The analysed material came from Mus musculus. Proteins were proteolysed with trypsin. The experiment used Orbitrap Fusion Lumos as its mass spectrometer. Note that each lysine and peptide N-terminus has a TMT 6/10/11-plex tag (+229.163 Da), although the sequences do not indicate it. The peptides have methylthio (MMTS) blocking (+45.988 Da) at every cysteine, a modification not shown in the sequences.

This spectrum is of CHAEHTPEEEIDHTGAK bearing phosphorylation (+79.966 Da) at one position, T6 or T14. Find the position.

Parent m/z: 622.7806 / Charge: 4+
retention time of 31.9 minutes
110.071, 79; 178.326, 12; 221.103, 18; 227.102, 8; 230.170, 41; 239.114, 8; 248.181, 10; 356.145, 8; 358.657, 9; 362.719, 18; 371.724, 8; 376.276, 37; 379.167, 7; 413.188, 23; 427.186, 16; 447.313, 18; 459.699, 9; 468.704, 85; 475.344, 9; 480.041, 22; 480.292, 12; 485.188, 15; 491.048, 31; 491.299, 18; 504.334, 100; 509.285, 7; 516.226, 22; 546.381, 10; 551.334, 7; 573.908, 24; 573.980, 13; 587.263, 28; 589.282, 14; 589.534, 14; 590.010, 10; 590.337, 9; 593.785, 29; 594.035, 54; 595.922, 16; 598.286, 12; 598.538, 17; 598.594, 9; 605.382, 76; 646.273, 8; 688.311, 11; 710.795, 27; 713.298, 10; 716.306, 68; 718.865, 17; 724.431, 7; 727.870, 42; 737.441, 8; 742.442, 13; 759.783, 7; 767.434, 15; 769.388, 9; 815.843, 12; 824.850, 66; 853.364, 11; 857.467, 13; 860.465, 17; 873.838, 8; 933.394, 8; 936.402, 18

Answer: T6 (CHAEHT[+79.9663]PEEEIDHTGAK). Ion evidence (y4 at 605.382, y11^2+ at 727.870 and y6 at 857.467) fits T6, not T14.

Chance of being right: 99%
What each peak is:
110.071: immonium H
221.103: internal HT-H2O
227.102: internal PE
230.170: cleaved tag
239.114: internal HT
356.145: internal PEE
358.657: b4^2+
362.719: y5-H2O^2+
371.724: y5^2+
376.276: y1
379.167: b1
427.186: b5^2+
447.313: y2
468.704: b6-H3PO4^2+
485.188: internal PEEE
504.334: y3
516.226: b2
587.263: b3
598.286: parent-H3PO4^4+
598.538: parent-H3PO4^4+ isotope
605.382: y4
646.273: b9-H3PO4^2+
688.311: a4
710.795: b10-H3PO4^2+
713.298: internal PEEEID
716.306: b4
718.865: y11-H2O^2+
724.431: y5-H2O
727.870: y11^2+
742.442: y5
759.783: b10^2+
769.388: y12-H3PO4^2+
824.850: b12-H3PO4^2+
853.364: b5
857.467: y6
873.838: b12^2+
936.402: b6-H3PO4